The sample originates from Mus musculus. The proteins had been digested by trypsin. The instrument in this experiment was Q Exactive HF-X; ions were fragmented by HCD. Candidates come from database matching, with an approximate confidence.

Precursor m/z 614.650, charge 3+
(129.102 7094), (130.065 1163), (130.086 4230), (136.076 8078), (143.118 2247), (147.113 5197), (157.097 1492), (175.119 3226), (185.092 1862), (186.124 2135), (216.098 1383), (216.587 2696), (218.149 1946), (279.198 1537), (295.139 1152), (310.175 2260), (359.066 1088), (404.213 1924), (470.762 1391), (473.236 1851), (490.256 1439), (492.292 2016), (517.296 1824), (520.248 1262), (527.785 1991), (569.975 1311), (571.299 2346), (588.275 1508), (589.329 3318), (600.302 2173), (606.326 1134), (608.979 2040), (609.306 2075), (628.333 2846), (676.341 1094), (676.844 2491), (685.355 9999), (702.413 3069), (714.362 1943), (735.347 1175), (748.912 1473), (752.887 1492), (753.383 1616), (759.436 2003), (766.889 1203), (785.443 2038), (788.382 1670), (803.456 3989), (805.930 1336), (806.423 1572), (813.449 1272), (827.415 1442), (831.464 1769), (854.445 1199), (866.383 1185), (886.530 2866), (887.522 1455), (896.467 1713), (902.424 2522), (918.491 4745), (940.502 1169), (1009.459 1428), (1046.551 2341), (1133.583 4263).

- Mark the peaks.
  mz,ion
147.11,y1 +K
310.18,y2 +Y
473.24,y3 +Y
588.28,y4 +D
788.38,y6 +SL
902.42,y7 +N
520.25,y8++ +H
676.84,y11++ +VLT
490.26,b3 +RWF
589.33,b4 +V
702.41,b5 +L
803.46,b6 +T
940.50,b7 +H
470.76,b7++
527.79,b8++ +N
571.30,b9++ +S
685.36,b11++ +LD
766.89,b12++ +Y
129.10,y1-H2O
130.09,y1-NH3
785.44,b6-H2O
676.34,b11-H2O++
608.98,precursor-NH3+++
136.08,Imm-Y

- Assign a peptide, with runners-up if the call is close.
  - RWFVLTHNSLDYYK (99%)

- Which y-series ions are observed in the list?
  y1, y2, y3, y4, y6, y7, y8 and y11.

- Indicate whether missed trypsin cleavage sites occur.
  1, on the C-terminal side of R1.

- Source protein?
  Unconventional myosin-X (Myo10, F8VQB6), residues 1421 to 1434.